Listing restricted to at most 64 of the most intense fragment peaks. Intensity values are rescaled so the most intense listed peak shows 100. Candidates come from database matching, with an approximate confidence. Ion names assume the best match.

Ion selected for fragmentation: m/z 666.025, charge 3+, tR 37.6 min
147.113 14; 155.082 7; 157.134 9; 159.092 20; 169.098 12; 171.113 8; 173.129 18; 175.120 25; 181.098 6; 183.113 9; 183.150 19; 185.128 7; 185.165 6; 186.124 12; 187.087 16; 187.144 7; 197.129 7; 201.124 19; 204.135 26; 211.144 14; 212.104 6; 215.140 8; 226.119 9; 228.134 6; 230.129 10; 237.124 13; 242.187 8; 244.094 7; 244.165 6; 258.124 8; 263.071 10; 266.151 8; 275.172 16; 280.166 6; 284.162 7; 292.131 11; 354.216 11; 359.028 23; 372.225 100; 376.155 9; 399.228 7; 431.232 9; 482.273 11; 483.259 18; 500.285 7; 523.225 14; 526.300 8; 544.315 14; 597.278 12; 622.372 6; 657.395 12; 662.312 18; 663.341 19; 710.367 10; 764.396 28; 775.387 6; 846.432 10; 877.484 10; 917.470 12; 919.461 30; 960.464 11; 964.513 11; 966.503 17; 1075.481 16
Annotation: 372.23 y4, 919.46 b8, 764.40 y7, 204.14 y2, 183.15 a2, 201.12 LS internal, 663.34 y6, 173.13 LS-CO internal, 483.26 y5-NH3, 275.17 y3, 544.32 b5, 147.11 y1, 523.23 FLM[Oxidation]D internal, 211.14 b2, 169.10 PA internal, 657.40 b6, 186.12 y2-H2O, 964.51 y9, 354.22 y4-H2O, 292.13 YQ internal, 263.07 M[Oxidation]D internal, 877.48 y8, 376.16 LM[Oxidation]D internal, 183.11 LS-H2O internal, 226.12 QP internal, 431.23 PSVF internal, 215.14 LT internal, 526.30 b5-H2O, 266.15 PSV-H2O internal, 284.16 PSV internal, 500.29 y5, 187.14 LT-CO internal, 197.13 LT-H2O internal, 280.17 b3-H2O
Top candidate: LPSVFLM[Oxidation]DLSLTYQPAGK - 0.99
Modified residues: oxidation on M7; Molecular formula: C92H146N20O27S; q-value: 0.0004; Protein match: TonB-dependent receptor (NITMOv2_1614, A0A0K2GAR6); Position in protein: 651-668; Measured neutral mass: 1995.053 Da; Residues whose order the peaks leave open: L1-P2, S3-F5, M7-D8

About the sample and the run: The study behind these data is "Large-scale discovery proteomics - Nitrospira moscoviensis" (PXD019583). The sample material stems from Nitrospira moscoviensis. Sample conditions: strain: M-1; genome: NZ_CP011801.1; material: cells; medium: NOB mineral salts medium with nitrite; setting: membrane bioreactor, steady state; extract: membrane protein fraction (DDM solubilised). Protease used: trypsin. The data come from Q Exactive.